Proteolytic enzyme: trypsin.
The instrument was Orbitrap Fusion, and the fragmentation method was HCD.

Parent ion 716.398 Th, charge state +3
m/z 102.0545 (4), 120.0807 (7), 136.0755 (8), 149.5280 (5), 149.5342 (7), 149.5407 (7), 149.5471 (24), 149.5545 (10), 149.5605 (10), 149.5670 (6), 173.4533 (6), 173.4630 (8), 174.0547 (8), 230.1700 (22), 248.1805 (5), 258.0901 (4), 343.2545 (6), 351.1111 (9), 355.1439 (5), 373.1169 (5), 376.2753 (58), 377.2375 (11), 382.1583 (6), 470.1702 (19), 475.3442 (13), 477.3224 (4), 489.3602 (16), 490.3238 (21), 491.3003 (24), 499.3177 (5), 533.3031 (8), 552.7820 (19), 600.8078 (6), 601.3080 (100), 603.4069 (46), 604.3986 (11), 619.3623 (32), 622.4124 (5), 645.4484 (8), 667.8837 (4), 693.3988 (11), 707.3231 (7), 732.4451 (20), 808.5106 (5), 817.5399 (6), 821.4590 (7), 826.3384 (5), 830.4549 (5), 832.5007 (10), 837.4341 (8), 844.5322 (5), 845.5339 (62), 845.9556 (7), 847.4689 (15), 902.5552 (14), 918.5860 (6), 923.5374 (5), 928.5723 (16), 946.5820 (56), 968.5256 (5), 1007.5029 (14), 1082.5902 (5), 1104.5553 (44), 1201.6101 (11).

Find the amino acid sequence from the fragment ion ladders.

Neutral precursor mass: 2146.172 Da, from m/z 716.398 at charge 3+.

y ladder as read from the C-terminus, with water plus a proton (19.018) as the base:
y1 376.2753: +357.2575 = K(+229.16)
y2 491.3003: +115.0250 = D
y3 619.3623: +128.0620 = Q
y4 732.4451: +113.0828 = L/I
y5 847.4689: +115.0238 = D
y6 1007.5029: +160.0340 = C(+57.02)
y7 1104.5553: +97.0524 = P
y8 1201.6101: +97.0548 = P
Last y ion to whole peptide (MH+): 945.57 = residues not identified by this step

b fragments, read from the N-terminus, starting with one proton (1.007):
b1 377.2375: +376.2302 = F with the terminal +229.16
b2 490.3238: +113.0863 = L/I
b3 603.4069: +113.0831 = L/I
b5 845.5339: +242.1270 = perhaps E + L/I (order unknown)
b6 946.5820: +101.0481 = T

From these steps alone: (+229.16)-FLL[242.1270]TPPC(+57.02)DLQDK(+229.16). Each L may be isoleucine.

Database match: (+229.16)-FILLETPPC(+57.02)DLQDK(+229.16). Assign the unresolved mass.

LE weighs 242.127, for the gap of 242.1270.
The whole peptide comes to 2146.175 Da, against 2146.172 measured.

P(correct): 0.99
Fragment annotation: imm E 102.05 | imm F 120.08 | intact tag 230.17 | internal-PC(+57.02) 258.09 | internal-PPC(+57.02) 355.14 | internal-PC(+57.02)D 373.12 | y1 376.28 | b1 377.24 | internal-PPC(+57.02)D 470.17 | b2 490.32 | y2 491.30 | y7(2+) 552.78 | y8(2+) 601.31 | b3 603.41 | y3 619.36 | y4 732.45 | a5 817.54 | b5 845.53 | y5 847.47 | a6 918.59 | b6-H2O 928.57 | b6 946.58 | y6 1007.50 | y7 1104.56 | y8 1201.61